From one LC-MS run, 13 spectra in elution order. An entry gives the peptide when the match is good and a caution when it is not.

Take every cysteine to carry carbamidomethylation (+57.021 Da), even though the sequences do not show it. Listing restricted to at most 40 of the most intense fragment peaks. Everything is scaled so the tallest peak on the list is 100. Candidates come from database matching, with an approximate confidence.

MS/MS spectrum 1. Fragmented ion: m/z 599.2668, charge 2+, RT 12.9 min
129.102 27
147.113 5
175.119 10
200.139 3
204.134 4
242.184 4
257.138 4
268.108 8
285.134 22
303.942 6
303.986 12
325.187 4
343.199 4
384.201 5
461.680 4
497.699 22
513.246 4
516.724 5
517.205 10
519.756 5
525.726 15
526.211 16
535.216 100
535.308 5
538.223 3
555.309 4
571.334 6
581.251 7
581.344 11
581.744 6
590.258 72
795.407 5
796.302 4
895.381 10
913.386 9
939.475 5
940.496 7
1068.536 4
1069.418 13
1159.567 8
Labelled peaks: 590.26 precursor-H2O 2+ | 129.10 y1-H2O | 285.13 b2 | 497.70 b8 2+ | 526.21 b9 2+ | 525.73 y9 2+ | 895.38 y8-H2O | 517.21 b9-H2O 2+ | 913.39 y8 | 147.11 y1 | 384.20 b3 | 516.72 y9-H2O 2+ | 796.30 y7-H2O | 513.25 b4 | 204.13 y2 | 257.14 a2
Interpretation: FHVEEEGKGK + a calcium ion in place of two protons (+37.947 Da) (site open)
Chance of being right: 90%

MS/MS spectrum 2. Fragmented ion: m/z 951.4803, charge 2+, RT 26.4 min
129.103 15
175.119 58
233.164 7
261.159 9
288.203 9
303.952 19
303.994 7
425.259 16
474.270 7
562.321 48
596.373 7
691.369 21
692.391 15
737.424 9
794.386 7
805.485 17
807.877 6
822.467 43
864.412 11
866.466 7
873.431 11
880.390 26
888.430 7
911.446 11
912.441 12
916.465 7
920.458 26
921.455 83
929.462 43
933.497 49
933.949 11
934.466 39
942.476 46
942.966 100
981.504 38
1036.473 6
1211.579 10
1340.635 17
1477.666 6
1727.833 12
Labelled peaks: 942.97 precursor-NH3 2+ | 921.46 y7 | 175.12 y1 | 562.32 y4 | 942.48 precursor-H2O 2+ | 981.50 b9 | 691.37 y5 | 1340.64 b12 | 425.26 y3 | 1727.83 b15 | 864.41 b15 2+ | 1211.58 b11 | 261.16 b2 | 288.20 y2 | 474.27 b5 | 866.47 b8 | 233.16 a2 | 1477.67 b13 | 807.88 b14 2+ | 1036.47 y8
Interpretation: IFVGGIKEDTEEHHLR plus a sodium ion in place of a proton (+21.982 Da), site not determined
Chance of being right: 45%
Other contenders: LFVGGIKEDTEEHHLR, carrying a sodium ion in place of a proton (+21.982 Da) at an undetermined site, 45%

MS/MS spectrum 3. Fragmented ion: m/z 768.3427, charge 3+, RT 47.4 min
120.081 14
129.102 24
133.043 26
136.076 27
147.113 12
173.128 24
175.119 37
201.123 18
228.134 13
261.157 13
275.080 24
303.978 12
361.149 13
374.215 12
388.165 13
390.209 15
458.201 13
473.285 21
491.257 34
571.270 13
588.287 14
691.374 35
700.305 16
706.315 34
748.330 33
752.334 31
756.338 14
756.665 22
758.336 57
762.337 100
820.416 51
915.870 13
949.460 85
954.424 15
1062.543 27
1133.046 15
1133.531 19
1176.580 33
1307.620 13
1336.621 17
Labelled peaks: 762.34 precursor-H2O 3+ | 175.12 y1 | 706.32 y19 3+ | 136.08 imm Y | 473.29 y4 | 915.87 b17 2+ | 458.20 b4 | 374.22 y3
Interpretation: ADRDESSPYAAMLAAQDVAQR with a calcium ion in place of two protons (+37.947 Da); the site is not settled
Chance of being right: 30%

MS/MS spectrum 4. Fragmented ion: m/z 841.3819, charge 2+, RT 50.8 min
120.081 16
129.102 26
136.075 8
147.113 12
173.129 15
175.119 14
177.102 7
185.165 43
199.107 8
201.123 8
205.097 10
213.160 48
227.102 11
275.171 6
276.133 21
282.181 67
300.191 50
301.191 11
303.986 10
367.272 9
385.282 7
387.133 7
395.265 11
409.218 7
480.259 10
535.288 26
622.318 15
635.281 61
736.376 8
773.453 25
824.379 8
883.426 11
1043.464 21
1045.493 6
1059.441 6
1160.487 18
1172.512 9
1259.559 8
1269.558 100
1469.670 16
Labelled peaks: 129.10 y1-H2O | 276.13 b3 | 1160.49 y10 | 120.08 imm F | 147.11 y1 | 227.10 y2-NH3 | 205.10 b2 | 1259.56 y11 | 177.10 a2 | 1059.44 y9
Interpretation: GFAFVTFDDHDSVD(-h2o)K
Chance of being right: 15%
Other contenders: GFAFVTFDDHDS(-h2o)VDK, 5%; GFAFVTFD(-h2o)DHDSVDK, 5%; GFAFVTFDD(-h2o)HDSVDK, 5%

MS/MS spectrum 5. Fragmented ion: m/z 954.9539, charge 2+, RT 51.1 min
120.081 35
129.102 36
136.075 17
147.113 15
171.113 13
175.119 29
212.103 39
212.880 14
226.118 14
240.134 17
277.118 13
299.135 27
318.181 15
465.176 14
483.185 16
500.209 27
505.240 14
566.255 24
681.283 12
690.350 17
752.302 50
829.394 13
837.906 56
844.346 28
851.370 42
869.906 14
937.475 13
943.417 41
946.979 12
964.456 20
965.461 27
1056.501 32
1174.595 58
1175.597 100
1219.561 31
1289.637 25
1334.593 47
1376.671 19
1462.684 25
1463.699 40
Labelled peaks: 1174.60 y10 | 837.91 y15 2+ | 752.30 y6 | 851.37 y7 | 1463.70 y13 | 129.10 y1-H2O | 120.08 imm F | 299.14 int(SPN) | 1289.64 y11 | 964.46 y8 | 1376.67 y12 | 147.11 y1 | 505.24 y4 | 829.39 y15-NH3 2+
Interpretation: FSPNSSN(deam)PIIVSCGWDK
Chance of being right: 85%

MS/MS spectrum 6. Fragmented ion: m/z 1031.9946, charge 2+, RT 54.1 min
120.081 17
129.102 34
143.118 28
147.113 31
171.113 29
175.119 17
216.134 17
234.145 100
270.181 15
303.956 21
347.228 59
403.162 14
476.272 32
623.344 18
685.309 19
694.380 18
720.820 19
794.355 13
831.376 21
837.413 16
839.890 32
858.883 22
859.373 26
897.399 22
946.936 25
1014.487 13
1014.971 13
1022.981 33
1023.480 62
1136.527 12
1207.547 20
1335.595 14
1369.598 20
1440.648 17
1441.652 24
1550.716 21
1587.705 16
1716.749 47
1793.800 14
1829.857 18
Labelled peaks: none made
Interpretation: not identified

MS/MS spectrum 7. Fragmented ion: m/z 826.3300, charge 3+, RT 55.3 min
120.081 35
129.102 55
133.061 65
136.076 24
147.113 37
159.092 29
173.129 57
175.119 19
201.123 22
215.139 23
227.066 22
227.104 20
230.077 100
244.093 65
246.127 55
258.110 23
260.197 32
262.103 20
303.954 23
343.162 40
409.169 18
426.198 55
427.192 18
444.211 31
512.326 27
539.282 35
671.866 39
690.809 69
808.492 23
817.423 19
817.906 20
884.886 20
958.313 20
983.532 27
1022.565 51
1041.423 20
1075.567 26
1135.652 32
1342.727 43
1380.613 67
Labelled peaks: 230.08 b2 | 133.06 y1 | 244.09 y2-H2O | 426.20 b4-H2O | 343.16 b3 | 539.28 b5-H2O | 444.21 b4 | 159.09 imm W | 258.11 int(AGE) | 262.10 y2 | 958.31 y9
Interpretation: DNLTLWTSDSAGEECDAAEGAEN with a sodium ion in place of a proton (+21.982 Da) (unlocalised)
Chance of being right: 40%

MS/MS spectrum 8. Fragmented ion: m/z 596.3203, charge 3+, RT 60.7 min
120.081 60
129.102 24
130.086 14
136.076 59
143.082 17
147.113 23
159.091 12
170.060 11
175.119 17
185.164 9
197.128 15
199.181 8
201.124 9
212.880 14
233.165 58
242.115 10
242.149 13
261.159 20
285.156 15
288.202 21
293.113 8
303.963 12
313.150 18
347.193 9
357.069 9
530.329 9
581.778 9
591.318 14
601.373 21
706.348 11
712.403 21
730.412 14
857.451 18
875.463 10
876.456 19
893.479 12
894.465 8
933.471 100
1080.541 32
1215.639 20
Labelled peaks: none made
Interpretation: unknown

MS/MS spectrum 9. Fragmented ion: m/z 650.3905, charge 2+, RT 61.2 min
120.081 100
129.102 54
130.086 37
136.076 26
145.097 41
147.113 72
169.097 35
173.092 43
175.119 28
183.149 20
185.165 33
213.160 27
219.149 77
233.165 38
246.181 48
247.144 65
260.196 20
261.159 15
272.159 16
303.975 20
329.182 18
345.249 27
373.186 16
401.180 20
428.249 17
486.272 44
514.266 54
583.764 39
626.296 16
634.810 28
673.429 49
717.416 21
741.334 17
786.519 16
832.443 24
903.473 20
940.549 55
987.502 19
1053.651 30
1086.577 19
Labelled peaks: 120.08 imm F | 219.15 a2 | 147.11 y1 | 247.14 b2 | 940.55 y9 | 514.27 b5 | 129.10 y1-H2O | 673.43 y6 | 246.18 y2 | 486.27 a5 | 233.17 int(FI-CO) | 130.09 y1-NH3 | 185.17 int(LV-CO) | 213.16 int(LV) | 345.25 y3 | 329.18 int(LNT) | 428.25 int(NTLV) | 261.16 int(FI)
Interpretation: VFIGN(-nh3)LNTLVVK
Chance of being right: 70%

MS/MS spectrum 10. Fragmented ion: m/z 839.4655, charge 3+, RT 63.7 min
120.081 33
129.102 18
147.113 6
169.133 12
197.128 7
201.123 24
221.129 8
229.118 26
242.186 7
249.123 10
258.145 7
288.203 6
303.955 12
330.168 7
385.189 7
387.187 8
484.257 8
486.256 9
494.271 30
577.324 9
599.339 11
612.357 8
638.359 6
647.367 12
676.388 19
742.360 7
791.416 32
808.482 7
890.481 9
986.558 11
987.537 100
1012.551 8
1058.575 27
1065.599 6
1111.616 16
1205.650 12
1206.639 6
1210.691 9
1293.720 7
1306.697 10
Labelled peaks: 987.54 y9 | 120.08 imm F | 791.42 y7 | 494.27 y9 2+ | 1058.58 y10 | 229.12 b2 | 201.12 a2 | 676.39 y6 | 129.10 y1-H2O | 1111.62 b11 | 1205.65 y11 | 169.13 int(PV-CO) | 647.37 b13-H2O 2+ | 599.34 b6 | 249.12 int(TF) | 1306.70 y12 | 1210.69 b12 | 577.32 y5 | 486.26 b5 | 890.48 y8 | 387.19 b4 | 484.26 int(PGMVV) | 1012.55 b10 | 221.13 int(TF-CO) | 258.15 int(TGV) | 197.13 int(PV) | 1293.72 b13-H2O | 330.17 b3 | 385.19 int(PGMV) | 242.19 int(LK) | 147.11 y1 | 1065.60 y20 2+
Interpretation: VETGVLKPGMVVTFAPVN(deam)VTTEVK
Chance of being right: 99%

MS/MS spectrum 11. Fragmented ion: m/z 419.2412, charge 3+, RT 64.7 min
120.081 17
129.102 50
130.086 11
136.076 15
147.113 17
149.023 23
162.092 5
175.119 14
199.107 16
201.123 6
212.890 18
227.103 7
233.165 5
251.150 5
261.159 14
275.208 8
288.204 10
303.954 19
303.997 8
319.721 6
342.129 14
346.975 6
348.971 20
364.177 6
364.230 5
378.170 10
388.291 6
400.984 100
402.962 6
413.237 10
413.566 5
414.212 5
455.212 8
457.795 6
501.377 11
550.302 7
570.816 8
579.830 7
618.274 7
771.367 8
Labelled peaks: 129.10 y1-H2O | 147.11 y1 | 199.11 a2 | 136.08 imm Y | 342.13 b3 | 130.09 y1-NH3 | 501.38 y4 | 413.24 precursor-H2O 3+ | 378.17 b6 2+ | 275.21 y2 | 455.21 b4 | 227.10 b2 | 579.83 y9 2+ | 618.27 b5 | 388.29 y3 | 457.80 y7 2+ | 319.72 y5 2+ | 414.21 int(LYH) | 413.57 precursor-NH3 3+
Interpretation: PEDLYHLIKK
Chance of being right: 99%

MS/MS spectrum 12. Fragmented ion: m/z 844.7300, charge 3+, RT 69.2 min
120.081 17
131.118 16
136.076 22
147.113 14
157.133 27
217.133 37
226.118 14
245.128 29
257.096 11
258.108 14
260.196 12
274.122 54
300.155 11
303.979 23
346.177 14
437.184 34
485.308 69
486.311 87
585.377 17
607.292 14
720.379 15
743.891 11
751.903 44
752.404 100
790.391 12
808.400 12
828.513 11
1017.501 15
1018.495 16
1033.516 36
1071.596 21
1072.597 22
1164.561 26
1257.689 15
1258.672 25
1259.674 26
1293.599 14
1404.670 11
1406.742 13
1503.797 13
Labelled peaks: 274.12 b2 | 1033.52 y11 | 437.18 b3 | 1164.56 y12 | 136.08 imm Y | 120.08 imm F | 720.38 b6 | 226.12 int(AT(-h2o)A) | 1293.60 y13 | 147.11 y1 | 607.29 b5 | 808.40 y8 | 790.39 y8-H2O | 300.16 int(ALD)
Interpretation: LCYVALDFEQEMAT(-h2o)AASSSSLEK
Chance of being right: 25%

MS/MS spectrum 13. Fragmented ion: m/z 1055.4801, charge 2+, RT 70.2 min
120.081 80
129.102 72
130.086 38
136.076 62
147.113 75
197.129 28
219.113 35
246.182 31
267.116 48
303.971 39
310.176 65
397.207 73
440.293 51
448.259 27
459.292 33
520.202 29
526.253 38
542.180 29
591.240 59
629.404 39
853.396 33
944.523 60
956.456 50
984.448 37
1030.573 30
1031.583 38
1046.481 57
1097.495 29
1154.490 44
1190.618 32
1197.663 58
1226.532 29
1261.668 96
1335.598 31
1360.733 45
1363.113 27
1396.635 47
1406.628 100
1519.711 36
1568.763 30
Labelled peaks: 1406.63 y12 | 120.08 imm F | 147.11 y1 | 397.21 y3 | 129.10 y1-H2O | 310.18 y2 | 136.08 imm Y | 591.24 b6 | 1046.48 precursor-H2O 2+ | 956.46 y8 | 1154.49 b11 | 130.09 y1-NH3 | 526.25 y4 | 984.45 y17 2+ | 1519.71 y13 | 219.11 int(AF) | 853.40 y15 2+ | 1335.60 y11 | 520.20 b5
Interpretation: AAFDDAIAELDTLSEESYK with a sodium ion in place of a proton (+21.982 Da); the site is not settled
Chance of being right: 90%

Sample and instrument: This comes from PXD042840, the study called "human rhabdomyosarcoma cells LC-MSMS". Sampled organism(s): Homo sapiens. Recorded for this sample: strain: RD cell line; EV-A71 strain H; material: cells; medium: DMEM with 2% FBS; treatment: EV-A71 infection + Pien Tze Huang; dose: 20 µg/mL Pien Tze Huang; MOI 0.01; time: 24 h. Proteins were digested with trypsin. Data were collected with HCD fragmentation on Q Exactive HF.